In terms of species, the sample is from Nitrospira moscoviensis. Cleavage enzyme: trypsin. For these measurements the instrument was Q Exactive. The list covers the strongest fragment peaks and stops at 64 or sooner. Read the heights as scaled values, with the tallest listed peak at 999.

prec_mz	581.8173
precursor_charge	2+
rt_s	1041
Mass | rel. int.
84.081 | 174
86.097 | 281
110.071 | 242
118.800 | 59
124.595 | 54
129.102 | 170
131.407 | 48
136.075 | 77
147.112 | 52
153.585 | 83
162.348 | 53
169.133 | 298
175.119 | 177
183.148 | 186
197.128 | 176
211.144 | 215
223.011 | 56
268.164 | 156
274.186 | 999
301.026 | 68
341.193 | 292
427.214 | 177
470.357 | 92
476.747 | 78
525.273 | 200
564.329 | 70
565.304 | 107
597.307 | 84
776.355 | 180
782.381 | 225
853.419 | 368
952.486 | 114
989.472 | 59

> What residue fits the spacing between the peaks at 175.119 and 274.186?
The residue matching the gap of 99.067 is valine (V), residue mass 99.068.

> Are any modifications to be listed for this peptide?
The answer is no.

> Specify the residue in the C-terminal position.
R (arginine).

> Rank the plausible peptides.
IPVAGQHADVR (confident, 99%)

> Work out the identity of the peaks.
175.12 is y(1), 274.19 is y(2), 597.31 is y(5), 782.38 is y(7), 853.42 is y(8), 427.21 is y(8)++, 952.49 is y(9), 476.75 is y(9)++, 525.27 is y(10)++, 211.14 is b(2), 183.15 is a(2), 169.13 is internal PV-CO, 197.13 is internal PV, 268.16 is internal PVA, 86.10 is imm. L/I, 110.07 is imm. H

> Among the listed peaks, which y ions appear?
y1, y2, y5, y7, y8, y9 and y10.

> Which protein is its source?
Glycogen synthase (glgA, A0A0K2GFS6), residues 71 to 81.